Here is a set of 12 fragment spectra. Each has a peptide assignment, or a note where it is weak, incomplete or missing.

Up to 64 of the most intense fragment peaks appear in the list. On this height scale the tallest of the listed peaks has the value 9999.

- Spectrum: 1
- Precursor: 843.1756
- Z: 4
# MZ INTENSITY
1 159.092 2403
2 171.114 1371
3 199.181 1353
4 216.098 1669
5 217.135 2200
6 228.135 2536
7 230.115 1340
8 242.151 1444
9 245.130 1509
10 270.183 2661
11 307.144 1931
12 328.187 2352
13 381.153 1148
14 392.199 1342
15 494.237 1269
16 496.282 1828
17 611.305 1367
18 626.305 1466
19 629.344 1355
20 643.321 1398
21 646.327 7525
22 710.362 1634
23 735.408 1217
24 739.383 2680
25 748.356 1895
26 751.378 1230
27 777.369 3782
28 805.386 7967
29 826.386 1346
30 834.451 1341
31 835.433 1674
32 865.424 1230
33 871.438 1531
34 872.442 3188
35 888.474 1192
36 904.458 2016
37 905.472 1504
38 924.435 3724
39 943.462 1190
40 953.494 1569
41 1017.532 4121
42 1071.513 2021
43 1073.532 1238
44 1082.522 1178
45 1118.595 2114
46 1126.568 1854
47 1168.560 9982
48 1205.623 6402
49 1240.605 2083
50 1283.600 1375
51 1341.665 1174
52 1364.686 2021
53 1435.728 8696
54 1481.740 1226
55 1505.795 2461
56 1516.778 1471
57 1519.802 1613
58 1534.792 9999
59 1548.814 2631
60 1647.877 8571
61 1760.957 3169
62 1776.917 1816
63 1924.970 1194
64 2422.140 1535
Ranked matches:
1. NHELSGLNKEELAVLLLQS(-18.01)DP(+15.99)FFMPEIC(+57.02)K, 0.40
Labelled peaks: int. GL (171.114), int. LN (228.135), int. LQ (242.151), y_2 (307.144), b_3 (381.153), b_4 (494.237), b_11++ (626.305), y_5 (646.327), b_7 (751.378), y_6 (777.369), y_13++ (805.386), b_8 (865.424), y_7 (924.435), y_8 (1071.513), b_12 (1364.686), b_13 (1435.728), b_14-H2O (1516.778), b_14 (1534.792), b_15 (1647.877), b_16 (1760.957)

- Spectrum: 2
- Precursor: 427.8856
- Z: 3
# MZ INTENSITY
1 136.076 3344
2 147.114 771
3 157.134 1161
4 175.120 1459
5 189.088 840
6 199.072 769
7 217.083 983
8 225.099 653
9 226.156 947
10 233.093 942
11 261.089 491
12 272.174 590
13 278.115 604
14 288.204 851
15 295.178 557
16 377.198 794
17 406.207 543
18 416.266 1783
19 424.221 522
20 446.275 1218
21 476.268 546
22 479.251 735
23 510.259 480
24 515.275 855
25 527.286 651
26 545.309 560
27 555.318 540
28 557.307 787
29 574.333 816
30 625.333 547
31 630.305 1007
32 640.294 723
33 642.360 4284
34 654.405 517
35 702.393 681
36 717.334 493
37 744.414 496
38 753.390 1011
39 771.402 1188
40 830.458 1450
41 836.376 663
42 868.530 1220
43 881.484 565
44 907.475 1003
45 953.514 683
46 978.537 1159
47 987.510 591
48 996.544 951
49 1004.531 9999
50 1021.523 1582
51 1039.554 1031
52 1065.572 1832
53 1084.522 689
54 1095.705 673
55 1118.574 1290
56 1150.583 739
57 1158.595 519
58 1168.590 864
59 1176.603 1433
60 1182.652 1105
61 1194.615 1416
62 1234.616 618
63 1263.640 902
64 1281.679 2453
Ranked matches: none found

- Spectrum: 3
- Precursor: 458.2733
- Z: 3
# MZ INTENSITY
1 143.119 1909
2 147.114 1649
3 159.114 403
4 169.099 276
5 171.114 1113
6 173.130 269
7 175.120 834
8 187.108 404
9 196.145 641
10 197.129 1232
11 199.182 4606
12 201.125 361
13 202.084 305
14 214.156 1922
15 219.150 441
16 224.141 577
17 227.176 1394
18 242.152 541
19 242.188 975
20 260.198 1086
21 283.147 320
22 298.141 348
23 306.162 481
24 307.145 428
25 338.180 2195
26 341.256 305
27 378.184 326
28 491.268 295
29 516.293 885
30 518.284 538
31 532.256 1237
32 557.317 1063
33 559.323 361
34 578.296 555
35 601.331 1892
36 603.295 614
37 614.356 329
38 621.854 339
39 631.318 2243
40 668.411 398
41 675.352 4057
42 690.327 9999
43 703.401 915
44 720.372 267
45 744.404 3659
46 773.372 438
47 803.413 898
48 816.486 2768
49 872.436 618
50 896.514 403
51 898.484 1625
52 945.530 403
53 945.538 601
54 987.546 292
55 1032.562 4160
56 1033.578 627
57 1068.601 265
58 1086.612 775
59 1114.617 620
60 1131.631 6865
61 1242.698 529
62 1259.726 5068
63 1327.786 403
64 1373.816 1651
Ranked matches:
1. LKVSELK(+57.02)EELK, 0.75
Labelled peaks: y_1 (147.114), b_2 (242.188), y_2 (260.198), b_3 (341.256), y_4 (518.284), b_9++ (557.317), y_10-NH3++ (621.854), y_5 (703.401), y_6 (816.486), y_7 (945.530), y_8 (1032.562), y_9 (1131.631), y_10-NH3 (1242.698), y_10 (1259.726)

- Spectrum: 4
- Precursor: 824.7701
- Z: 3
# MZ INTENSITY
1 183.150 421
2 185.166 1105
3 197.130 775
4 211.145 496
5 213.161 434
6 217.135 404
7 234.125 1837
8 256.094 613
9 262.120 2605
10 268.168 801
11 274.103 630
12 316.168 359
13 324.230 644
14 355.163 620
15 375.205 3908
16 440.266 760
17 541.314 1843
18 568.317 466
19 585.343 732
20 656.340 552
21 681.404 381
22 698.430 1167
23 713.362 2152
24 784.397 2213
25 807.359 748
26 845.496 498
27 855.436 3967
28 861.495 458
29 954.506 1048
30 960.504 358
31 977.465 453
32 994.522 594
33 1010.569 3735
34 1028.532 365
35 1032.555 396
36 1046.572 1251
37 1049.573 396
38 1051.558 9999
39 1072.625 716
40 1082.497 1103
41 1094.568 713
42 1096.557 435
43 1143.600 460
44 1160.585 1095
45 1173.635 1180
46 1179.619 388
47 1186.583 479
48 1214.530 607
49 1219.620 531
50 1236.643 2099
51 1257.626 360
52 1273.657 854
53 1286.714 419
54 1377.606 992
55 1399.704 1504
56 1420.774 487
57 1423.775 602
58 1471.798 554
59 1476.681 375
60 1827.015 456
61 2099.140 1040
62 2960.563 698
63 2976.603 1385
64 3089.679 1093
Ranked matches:
1. NFLPILFNLYGQPVAAGDTPAPR as its M+1 isotope, 0.75
2. NFLPILFN(+0.98)LYGQPVAAGDTPAPR, 0.15
Protein match: RRP12-like protein (RRP12, Q5JTH9)
Protein's organism: Homo sapiens
Labelled peaks under the best match: int. LP-CO (183.150), int. PV (197.130), int. LP (211.145), a_2 (234.125), int. GDT-H2O (256.094), b_2 (262.120), int. PVA (268.168), int. GDT (274.103), int. LPI (324.230), b_3 (375.205), y_4 (440.266), y_5 (541.314), b_5-NH3 (568.317), b_5 (585.343), y_6 (656.340), b_6-NH3 (681.404), b_6 (698.430), y_7 (713.362), y_8 (784.397), b_7 (845.496), y_9 (855.436), y_10 (954.506), y_11 (1051.558), b_9 (1072.625), y_12 (1179.619), y_13-NH3 (1219.620), y_13 (1236.643), y_14 (1399.704), b_12 (1420.774)

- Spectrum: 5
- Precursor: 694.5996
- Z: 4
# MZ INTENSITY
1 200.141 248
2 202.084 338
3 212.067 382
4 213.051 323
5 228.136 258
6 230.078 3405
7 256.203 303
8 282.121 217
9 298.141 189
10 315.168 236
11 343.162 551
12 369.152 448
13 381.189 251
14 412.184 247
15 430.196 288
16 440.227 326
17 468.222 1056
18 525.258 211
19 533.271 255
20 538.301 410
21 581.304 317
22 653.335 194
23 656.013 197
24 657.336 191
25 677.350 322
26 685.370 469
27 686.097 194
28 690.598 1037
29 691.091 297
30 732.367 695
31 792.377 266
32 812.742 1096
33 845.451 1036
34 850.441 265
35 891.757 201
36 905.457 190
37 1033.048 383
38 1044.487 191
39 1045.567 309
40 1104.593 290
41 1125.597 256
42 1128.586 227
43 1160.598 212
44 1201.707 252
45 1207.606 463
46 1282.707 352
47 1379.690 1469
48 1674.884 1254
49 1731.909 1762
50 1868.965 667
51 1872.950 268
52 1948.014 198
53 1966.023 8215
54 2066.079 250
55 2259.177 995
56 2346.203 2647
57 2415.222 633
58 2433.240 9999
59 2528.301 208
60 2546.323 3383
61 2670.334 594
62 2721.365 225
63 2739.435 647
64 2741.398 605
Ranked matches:
1. N(+0.98)NISSGHVPHGPLTRPSEQLDYLSR, 0.50
2. NN(+0.98)ISSGHVPHGPLTRPSEQLDYLSR, 0.45
Protein match: Double-stranded RNA-binding protein Staufen homolog 1 (STAU1, O95793)
Protein's organism: Homo sapiens
Labelled peaks under the best match: int. NI-CO (200.141), a_2 (202.084), b_2-H2O (212.067), b_2-NH3 (213.051), int. NI (228.136), b_2 (230.078), int. SGH (282.121), a_3 (315.168), b_3 (343.162), int. SSGH (369.152), int. SGHV (381.189), b_4-H2O (412.184), b_4 (430.196), y_4 (538.301), y_5 (653.335), y_17+++ (656.013), y_18++ (1033.048), b_10 (1044.487), y_10 (1207.606), y_14 (1674.884), y_15 (1731.909), y_16 (1868.965), y_17-H2O (1948.014), y_17 (1966.023), y_20 (2259.177), y_21 (2346.203), y_22-H2O (2415.222), y_22 (2433.240), y_23-H2O (2528.301), y_23 (2546.323)

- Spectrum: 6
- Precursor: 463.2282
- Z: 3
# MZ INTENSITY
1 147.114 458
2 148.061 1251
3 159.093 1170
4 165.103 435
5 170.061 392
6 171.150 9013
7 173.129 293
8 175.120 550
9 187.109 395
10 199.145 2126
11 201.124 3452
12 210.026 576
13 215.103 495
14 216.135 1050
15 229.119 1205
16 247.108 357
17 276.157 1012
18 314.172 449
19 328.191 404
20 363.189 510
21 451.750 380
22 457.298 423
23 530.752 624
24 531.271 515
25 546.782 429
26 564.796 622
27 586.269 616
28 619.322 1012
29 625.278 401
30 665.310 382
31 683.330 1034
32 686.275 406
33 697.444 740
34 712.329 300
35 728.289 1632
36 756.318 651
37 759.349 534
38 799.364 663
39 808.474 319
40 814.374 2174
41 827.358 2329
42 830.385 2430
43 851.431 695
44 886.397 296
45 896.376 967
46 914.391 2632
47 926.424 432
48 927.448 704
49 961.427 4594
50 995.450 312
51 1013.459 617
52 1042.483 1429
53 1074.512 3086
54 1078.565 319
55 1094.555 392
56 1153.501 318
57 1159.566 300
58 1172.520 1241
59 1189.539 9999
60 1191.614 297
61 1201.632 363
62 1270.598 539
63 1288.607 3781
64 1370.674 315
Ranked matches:
1. VVDLMAHM(+57.02)ASKE, 0.35
2. VVDLMAH(+57.02)MASKE, 0.35
Labelled peaks under the best match: y_1 (148.061), a_2 (171.150), int. VD-CO (187.109), b_2 (199.145), int. DL-CO (201.124), int. VD (215.103), int. SK (216.135), int. DL (229.119), y_2 (276.157), b_3 (314.172), int. VDL (328.191), y_3 (363.189), y_10-H2O++ (586.269), y_6 (759.349), y_7 (830.385), y_8 (961.427), y_9 (1074.512), y_10-NH3 (1172.520), y_10 (1189.539), y_11-H2O (1270.598), y_11 (1288.607)

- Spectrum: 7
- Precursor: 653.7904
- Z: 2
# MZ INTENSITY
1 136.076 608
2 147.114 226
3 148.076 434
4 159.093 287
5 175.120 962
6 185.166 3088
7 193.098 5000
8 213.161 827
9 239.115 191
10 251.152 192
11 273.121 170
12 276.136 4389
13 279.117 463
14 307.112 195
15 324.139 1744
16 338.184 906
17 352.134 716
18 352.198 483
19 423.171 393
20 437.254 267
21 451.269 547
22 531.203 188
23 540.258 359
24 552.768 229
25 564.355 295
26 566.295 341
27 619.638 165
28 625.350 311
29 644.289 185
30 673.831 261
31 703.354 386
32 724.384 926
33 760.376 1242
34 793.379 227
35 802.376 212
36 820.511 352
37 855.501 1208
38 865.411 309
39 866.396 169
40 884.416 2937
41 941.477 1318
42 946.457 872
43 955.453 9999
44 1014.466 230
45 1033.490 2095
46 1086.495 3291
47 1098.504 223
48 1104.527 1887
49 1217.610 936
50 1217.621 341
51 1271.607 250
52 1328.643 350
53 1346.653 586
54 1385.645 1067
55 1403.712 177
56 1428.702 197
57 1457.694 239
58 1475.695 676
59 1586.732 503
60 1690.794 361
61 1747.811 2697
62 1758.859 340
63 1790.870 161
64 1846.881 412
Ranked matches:
1. (+57.02)-YMAC(+57.02)C(+57.02)LLYR, 0.75
Labelled peaks: Imm-Y (136.076), y_1 (175.120), a_1 (193.098), a_2 (324.139), y_2 (338.184), b_2 (352.134), b_3 (423.171), y_3 (451.269), y_4 (564.355), y_5 (724.384), y_6 (884.416), y_7 (955.453), y_8 (1086.495)

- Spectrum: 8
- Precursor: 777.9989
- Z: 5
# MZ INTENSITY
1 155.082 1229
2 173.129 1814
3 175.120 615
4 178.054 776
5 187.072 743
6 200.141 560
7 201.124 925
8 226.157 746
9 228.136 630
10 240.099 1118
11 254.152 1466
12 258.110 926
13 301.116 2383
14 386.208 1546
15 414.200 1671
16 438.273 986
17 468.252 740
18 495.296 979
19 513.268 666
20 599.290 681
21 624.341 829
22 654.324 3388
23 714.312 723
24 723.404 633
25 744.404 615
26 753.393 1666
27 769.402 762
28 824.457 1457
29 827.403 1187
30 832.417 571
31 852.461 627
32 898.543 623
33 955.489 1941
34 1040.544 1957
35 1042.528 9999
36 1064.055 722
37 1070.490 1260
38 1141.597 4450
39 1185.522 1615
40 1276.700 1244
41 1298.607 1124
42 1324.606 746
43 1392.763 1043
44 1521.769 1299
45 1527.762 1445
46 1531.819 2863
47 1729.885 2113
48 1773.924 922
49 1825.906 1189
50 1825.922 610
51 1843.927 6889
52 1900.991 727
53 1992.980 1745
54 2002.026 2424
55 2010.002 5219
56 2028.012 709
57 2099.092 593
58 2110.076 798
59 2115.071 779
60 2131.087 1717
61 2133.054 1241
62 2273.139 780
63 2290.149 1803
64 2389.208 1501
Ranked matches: none found

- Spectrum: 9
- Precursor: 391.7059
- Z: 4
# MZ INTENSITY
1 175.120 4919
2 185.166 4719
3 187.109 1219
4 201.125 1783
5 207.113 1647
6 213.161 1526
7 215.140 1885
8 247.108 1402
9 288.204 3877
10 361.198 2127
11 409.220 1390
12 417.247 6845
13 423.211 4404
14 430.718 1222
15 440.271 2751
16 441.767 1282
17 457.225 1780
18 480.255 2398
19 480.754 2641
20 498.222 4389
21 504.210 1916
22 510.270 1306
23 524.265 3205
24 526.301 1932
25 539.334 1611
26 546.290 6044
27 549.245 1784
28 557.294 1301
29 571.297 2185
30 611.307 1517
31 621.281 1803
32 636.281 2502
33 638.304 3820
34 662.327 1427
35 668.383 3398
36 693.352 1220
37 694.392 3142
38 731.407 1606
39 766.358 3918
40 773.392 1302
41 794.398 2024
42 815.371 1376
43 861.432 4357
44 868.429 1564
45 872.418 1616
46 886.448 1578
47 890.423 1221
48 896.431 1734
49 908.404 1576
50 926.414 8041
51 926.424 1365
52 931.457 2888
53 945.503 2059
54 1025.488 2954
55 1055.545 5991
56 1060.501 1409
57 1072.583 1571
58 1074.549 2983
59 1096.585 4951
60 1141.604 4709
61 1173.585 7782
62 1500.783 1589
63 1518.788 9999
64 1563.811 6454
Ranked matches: unknown

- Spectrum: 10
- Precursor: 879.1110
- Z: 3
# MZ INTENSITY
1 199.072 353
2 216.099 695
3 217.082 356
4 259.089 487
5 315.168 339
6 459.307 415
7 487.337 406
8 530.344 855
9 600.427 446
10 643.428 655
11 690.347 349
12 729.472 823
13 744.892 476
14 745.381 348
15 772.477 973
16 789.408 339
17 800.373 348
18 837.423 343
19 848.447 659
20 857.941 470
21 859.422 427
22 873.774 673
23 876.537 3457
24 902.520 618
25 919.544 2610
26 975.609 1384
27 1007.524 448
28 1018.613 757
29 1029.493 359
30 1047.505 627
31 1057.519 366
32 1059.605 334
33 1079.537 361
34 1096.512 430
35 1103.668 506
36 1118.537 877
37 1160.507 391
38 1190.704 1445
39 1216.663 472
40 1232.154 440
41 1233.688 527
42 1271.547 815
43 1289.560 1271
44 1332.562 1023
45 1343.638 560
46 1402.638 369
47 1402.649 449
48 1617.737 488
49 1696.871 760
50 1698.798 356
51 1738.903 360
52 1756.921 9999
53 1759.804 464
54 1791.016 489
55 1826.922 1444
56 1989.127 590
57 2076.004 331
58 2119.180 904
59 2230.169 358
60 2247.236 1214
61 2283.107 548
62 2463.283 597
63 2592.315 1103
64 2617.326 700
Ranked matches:
1. ESEEENLNKSEISQVFEIALK(+43.01)R, 0.90
Formula: C112H183N31O42
Protein match: Double-stranded RNA-binding protein Staufen homolog 1 (STAU1, O95793)
Protein's organism: Homo sapiens
Labelled peaks: b_2-H2O (199.072), b_2 (217.082), int. SQV (315.168), y_3 (459.307), y_4 (530.344), y_5 (643.428), y_6 (772.477), b_14-H2O++ (800.373), y_7-NH3 (902.520), y_7 (919.544), y_8 (1018.613), b_10 (1160.507), y_10-NH3 (1216.663), y_10 (1233.688), b_11-H2O (1271.547), b_11 (1289.560), b_12 (1402.638), b_14 (1617.737), b_15-H2O (1698.798)

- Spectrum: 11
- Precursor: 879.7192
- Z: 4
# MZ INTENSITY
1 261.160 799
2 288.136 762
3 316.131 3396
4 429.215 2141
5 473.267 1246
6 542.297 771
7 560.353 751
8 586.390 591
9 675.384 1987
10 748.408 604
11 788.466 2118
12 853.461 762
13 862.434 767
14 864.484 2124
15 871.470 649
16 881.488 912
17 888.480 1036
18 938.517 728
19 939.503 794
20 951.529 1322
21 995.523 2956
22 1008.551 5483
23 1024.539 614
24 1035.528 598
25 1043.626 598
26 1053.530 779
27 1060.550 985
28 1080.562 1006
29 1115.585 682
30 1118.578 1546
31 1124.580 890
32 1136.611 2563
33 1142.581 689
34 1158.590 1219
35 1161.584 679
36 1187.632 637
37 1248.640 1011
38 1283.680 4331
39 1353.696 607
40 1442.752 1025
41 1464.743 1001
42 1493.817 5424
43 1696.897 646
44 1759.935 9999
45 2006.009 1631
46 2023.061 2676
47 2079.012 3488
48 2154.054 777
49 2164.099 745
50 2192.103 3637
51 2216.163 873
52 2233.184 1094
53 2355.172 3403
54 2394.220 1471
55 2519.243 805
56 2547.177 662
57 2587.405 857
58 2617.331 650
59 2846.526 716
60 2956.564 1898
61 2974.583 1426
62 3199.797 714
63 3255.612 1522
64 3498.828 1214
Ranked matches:
1. WELLQQMNVGTRPINLEPIFQGYIDSLK(+57.02)R, 0.70
Labelled peaks: int. IF (261.160), a_2 (288.136), b_2 (316.131), b_3 (429.215), b_4 (542.297), y_4 (560.353), y_5 (675.384), y_6 (788.466), b_16-H2O++ (938.517), y_7 (951.529), y_8 (1008.551), b_18++ (1060.550), y_9 (1136.611), b_9 (1142.581), y_10 (1283.680), y_12 (1493.817), b_17-NH3 (2006.009), b_17 (2023.061), b_19-NH3 (2216.163), b_19 (2233.184), y_22 (2587.405), y_24 (2846.526), y_25-H2O (2956.564), y_25 (2974.583)

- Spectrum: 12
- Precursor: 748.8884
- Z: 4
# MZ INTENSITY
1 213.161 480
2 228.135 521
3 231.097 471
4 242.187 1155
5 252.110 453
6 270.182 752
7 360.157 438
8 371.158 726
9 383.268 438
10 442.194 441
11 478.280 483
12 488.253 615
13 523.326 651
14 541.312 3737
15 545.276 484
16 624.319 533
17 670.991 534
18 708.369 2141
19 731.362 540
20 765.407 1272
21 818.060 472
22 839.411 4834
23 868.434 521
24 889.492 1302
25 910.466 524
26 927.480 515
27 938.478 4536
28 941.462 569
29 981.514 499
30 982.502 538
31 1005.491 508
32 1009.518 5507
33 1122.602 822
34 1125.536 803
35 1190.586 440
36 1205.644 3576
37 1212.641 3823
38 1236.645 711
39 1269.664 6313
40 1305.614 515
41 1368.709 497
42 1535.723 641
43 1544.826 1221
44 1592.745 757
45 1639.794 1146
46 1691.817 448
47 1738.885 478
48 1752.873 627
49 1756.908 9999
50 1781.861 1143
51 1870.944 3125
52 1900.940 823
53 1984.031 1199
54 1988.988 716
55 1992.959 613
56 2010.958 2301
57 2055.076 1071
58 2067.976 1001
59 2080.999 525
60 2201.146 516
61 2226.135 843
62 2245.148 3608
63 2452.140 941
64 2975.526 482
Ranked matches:
1. HNLITEMVALNPDFKPPADYK(+57.02)PPATR, 0.70
Labelled peaks: int. NL (228.135), int. TE (231.097), b_2 (252.110), int. PDF (360.157), b_4 (478.280), int. PDFK (488.253), y_5 (541.312), y_16+++ (624.319), b_6 (708.369), b_7 (839.411), y_7 (889.492), b_8 (938.478), b_9 (1009.518), b_10 (1122.602), b_11 (1236.645), y_11 (1269.664), y_13 (1544.826), y_15-H2O (1738.885), y_15 (1756.908), y_16 (1870.944), y_17 (1984.031), y_18 (2055.076)

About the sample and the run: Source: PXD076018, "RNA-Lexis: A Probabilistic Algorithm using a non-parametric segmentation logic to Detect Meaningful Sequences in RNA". The specimen is from Homo sapiens. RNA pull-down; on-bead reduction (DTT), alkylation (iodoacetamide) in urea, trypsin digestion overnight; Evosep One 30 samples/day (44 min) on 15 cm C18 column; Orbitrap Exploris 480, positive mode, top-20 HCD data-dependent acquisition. Digestion protease: trypsin. Instrument: Orbitrap Exploris 480. Fragments with a clear isotope pattern were recalculated as singly charged ions.